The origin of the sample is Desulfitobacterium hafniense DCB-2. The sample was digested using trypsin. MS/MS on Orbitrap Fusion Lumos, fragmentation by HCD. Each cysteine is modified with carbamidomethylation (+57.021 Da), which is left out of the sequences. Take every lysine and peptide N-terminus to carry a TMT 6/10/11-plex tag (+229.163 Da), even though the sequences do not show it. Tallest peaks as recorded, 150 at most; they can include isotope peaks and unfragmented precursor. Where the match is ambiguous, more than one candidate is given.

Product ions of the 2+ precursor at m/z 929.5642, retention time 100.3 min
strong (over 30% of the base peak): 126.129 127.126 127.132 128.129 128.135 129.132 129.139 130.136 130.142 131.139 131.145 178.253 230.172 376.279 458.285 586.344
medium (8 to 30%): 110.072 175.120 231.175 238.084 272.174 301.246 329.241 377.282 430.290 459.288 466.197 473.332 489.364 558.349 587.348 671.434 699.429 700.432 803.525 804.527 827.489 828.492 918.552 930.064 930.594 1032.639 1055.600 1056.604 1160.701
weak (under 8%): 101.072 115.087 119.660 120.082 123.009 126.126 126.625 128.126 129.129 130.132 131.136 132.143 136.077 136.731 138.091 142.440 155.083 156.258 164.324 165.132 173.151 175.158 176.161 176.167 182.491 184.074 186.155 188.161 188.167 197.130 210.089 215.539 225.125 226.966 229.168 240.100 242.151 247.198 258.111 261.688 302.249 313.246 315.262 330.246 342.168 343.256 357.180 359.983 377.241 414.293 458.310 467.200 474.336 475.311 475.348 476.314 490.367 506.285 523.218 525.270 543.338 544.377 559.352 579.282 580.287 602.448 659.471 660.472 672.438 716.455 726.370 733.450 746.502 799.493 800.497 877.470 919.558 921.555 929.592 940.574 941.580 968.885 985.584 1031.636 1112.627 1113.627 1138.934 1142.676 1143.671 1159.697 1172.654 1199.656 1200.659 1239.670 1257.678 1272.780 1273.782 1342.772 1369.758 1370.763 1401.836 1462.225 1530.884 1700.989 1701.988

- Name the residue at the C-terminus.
  K (lysine).

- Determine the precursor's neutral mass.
  Applying (m/z − 1.00728) × 2 yields 1857.114 Da.

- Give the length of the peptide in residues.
  The peptide is 13 residues long.

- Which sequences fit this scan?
  VEQIQLDGSGLLK
Chance of being right: 0.99

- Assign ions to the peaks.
  101.072 → immonium Q
126.126 → reporter ion
126.129 → reporter ion
127.126 → reporter ion
127.132 → reporter ion
128.126 → reporter ion
128.129 → reporter ion
128.135 → reporter ion
129.129 → reporter ion
129.132 → reporter ion
129.139 → reporter ion
130.132 → reporter ion
130.136 → reporter ion
130.142 → reporter ion
131.136 → reporter ion
131.139 → reporter ion
131.145 → reporter ion
132.143 → reporter ion isotope
230.172 → whole tag
231.175 → whole tag isotope
240.100 → internal-EQ-H2O
242.151 → internal-QI
258.111 → internal-EQ
301.246 → a1
302.249 → a1 isotope
329.241 → b1
330.246 → b1 isotope
357.180 → internal-QLD
376.279 → y1
377.282 → y1 isotope
430.290 → a2
458.285 → b2
459.288 → b2 isotope
489.364 → y2
490.367 → y2 isotope
558.349 → a3
559.352 → a3 isotope
586.344 → b3
587.348 → b3 isotope
602.448 → y3
659.471 → y4
660.472 → y4 isotope
671.434 → a4
672.438 → a4 isotope
699.429 → b4
700.432 → b4 isotope
746.502 → y5
799.493 → a5
803.525 → y6
804.527 → y6 isotope
827.489 → b5
828.492 → b5 isotope
918.552 → y7
919.558 → y7 isotope
940.574 → b6
941.580 → b6 isotope
1031.636 → y8
1055.600 → b7
1056.604 → b7 isotope
1112.627 → b8
1142.676 → y9-NH3
1143.671 → y9-NH3 isotope
1159.697 → y9
1199.656 → b9
1200.659 → b9 isotope
1272.780 → y10
1369.758 → b11

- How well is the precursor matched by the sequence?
  The theoretical m/z is 929.5561, which gives an error of +8.7 ppm.